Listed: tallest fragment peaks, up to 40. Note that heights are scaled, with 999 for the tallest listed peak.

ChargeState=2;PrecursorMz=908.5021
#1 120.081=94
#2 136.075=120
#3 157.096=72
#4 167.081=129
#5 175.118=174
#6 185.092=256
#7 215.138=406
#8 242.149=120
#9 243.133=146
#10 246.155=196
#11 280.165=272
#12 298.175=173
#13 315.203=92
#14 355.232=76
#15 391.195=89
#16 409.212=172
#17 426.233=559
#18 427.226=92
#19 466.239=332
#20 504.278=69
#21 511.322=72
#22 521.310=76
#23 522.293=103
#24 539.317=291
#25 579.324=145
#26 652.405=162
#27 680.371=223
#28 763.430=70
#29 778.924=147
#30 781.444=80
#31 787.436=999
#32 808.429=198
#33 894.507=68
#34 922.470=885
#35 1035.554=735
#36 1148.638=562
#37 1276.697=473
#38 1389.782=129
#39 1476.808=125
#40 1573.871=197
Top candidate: EIPSLQLINQTLGYAR (99%)
Mods: none
Precursor mass error: +0.3 ppm
Bond coverage: 13 of 15
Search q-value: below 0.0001
Protein match: PCI domain-containing protein (AXG93_1217s1130, A0A176VU50)
Taxon: Marchantia polymorpha
Measured neutral mass: 1814.990 Da
Order not fixed by the main ion series: E1-I2, G13-Y14
Peak annotations: 787.436 y14++; 922.470 y8; 1035.554 y9; 1148.638 y10; 426.233 int PSLQ; 1276.697 y11; 215.138 a2; 466.239 y4; 539.317 int PSLQL; 280.165 int IPS-H2O; 185.092 int PS; 680.371 y6; 808.429 y7; 1573.871 y14; 246.155 y2; 175.118 y1; 298.175 int IPS; 652.405 int PSLQLI; 778.924 y14-NH3++; 243.133 b2; 579.324 y5; 167.081 int PS-H2O; 1389.782 y12; 1476.808 y13; 136.075 immonium Y; 242.149 int LQ; 522.293 b5-H2O; 781.444 b7; 355.232 int LQL; 157.096 int PS-CO; 763.430 b7-H2O

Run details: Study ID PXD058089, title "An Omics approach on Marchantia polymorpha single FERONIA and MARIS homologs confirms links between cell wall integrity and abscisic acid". Sample origin: Marchantia polymorpha. Protease used: trypsin. MS/MS on Q Exactive Plus, fragmentation by HCD.